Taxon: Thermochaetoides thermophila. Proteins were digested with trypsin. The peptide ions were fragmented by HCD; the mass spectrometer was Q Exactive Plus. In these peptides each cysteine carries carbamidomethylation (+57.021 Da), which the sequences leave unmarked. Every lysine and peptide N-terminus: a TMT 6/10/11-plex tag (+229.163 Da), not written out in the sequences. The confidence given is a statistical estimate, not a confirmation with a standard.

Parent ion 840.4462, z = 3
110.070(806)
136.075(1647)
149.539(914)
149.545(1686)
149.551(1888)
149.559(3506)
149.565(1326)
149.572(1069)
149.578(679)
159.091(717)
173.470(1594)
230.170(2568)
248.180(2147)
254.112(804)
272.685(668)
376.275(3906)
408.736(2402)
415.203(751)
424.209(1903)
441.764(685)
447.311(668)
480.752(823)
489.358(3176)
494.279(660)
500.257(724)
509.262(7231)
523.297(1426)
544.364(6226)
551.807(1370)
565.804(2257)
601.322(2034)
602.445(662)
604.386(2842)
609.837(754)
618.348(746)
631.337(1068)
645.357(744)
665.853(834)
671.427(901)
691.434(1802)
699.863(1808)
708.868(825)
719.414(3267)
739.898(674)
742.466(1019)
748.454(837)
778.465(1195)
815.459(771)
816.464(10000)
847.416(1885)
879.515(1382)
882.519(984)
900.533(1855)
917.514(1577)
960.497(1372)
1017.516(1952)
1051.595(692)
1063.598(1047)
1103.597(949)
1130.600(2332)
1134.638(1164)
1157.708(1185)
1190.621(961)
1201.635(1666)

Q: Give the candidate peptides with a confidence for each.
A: TYHSEIGIAQSWTPN[Deamidated]DLK
How sure: very high, 99%
Other contenders: none close

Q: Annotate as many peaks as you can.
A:
* 110.07 = immonium H
* 136.08 = immonium Y
* 159.09 = immonium W
* 230.17 = intact tag
* 376.28 = y1
* 408.74 = y5²⁺
* 415.20 = b5-H2O²⁺
* 424.21 = b5²⁺
* 480.75 = b6²⁺
* 489.36 = y2
* 494.28 = b2
* 500.26 = b7-H2O²⁺
* 509.26 = b7²⁺
* 565.80 = b8²⁺
* 601.32 = b9²⁺
* 604.39 = y3
* 631.34 = b3
* 699.86 = b11-H2O²⁺
* 708.87 = b11²⁺
* 719.41 = y4
* 816.46 = y5
* 847.42 = b5
* 917.51 = y6
* 960.50 = b6
* 1017.52 = b7
* 1103.60 = y7
* 1130.60 = b8
* 1190.62 = y8
* 1201.64 = b9

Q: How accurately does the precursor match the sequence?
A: theoretical_mz=840.4443; error=+2.3 ppm.

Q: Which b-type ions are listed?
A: b2, b3, b5, b6, b7, b8, b9 and b11.

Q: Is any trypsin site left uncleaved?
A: No missed cleavages.

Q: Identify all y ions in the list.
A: y1, y2, y3, y4, y5, y6, y7 and y8.